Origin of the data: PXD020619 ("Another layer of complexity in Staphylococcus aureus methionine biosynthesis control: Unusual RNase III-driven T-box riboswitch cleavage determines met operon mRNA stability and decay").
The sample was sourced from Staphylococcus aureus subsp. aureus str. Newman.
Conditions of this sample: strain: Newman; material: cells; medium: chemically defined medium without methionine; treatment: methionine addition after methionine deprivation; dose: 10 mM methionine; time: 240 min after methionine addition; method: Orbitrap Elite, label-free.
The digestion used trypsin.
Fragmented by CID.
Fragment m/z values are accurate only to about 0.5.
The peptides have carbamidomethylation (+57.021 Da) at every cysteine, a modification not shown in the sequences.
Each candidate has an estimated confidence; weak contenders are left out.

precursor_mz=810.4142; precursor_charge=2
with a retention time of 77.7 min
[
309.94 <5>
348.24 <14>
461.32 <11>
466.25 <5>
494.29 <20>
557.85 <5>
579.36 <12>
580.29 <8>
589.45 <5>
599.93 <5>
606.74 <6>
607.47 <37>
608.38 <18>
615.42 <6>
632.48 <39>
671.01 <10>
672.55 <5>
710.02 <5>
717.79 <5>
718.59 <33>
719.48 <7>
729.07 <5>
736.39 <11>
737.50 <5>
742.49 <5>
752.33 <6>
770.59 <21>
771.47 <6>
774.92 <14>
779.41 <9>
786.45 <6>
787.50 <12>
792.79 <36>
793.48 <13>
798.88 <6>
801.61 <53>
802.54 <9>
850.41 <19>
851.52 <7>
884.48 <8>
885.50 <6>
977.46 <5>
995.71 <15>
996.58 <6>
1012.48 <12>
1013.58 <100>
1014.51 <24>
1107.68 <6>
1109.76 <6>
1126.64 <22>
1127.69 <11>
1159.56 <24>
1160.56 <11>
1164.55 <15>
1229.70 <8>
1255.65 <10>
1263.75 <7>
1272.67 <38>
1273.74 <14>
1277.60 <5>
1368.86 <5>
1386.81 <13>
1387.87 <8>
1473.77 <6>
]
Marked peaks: y3 +NSK (348.24), y4 +I (461.32), y5 +F (608.38), y6 +Q (736.39), y7 +N (850.41), y8 +Y (1013.58), y9 +I (1126.64), y10 +H (1263.75), y10^2 (632.48), y12^2 +GN(deam) (718.59), y13^2 +L (774.92), b5 (494.29), b6 +I (607.47), b8 +YN (884.48), b9 +Q (1012.48), b10 +F (1159.56), b11 +I (1272.67), b12 +N (1386.81), b13 +S (1473.77), b6-H2O (589.45), b7-H2O (752.33), b11-NH3 (1255.65), b12-H2O (1368.86), a5 (466.25), a6 (579.36), a7 (742.49), prec-H2O^2 (801.61), y6 iso1 (737.50), y7 iso1 (851.52), b8 iso1 (885.50), y8 iso1 (1014.51), y9 iso1 (1127.69), b10 iso1 (1160.56), b11 iso1 (1273.74), b12 iso1 (1387.87)
Putative IDs:
1. ALGN(deam)HIYNQFINSK | 0.95
PTMs: deamidation on N4; Elemental formula: C73H110N20O22; Calculated mass: 1618.8104 Da; Explained intensity: 71%; Cleavages seen: 12 of 13; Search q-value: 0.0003; Precursor neutral mass: 1618.814 Da; Order not fixed by the main ion series: G3-N4